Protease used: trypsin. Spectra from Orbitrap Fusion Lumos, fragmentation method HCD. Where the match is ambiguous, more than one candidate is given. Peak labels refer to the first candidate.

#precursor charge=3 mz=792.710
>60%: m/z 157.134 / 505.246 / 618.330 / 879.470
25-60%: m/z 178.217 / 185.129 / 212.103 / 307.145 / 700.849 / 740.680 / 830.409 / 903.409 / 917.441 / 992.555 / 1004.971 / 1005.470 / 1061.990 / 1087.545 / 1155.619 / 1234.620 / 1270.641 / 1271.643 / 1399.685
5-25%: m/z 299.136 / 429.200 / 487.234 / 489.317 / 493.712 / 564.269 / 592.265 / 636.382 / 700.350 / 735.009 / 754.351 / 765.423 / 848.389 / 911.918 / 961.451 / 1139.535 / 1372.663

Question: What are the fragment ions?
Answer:
* 299.136 = PNS internal
* 307.145 = y2
* 487.234 = y4-H2O
* 505.246 = y4
* 618.330 = y5
* 740.680 = y19^3+
* 830.409 = y7
* 903.409 = y15-NH3^2+
* 911.918 = y15^2+
* 917.441 = y8
* 961.451 = y16^2+
* 1004.971 = y17^2+
* 1005.470 = y17^2+ isotope
* 1061.990 = y18^2+
* 1087.545 = y10
* 1234.620 = y11

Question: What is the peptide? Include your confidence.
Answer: VGPNSVQC[+57.0215]YHFGLSPDLPTC[+57.0215]K
Match confidence: high, 99%
Likely interfering peptide: AIEDYINEFSVRK (2+, m/z 792.41): b2 185.129, b4 429.200, y4 489.317, b5 592.265, y5 636.382, y6 765.423, y7 879.470, y8 992.555, y9 1155.619, y10 1270.641, y11 1399.685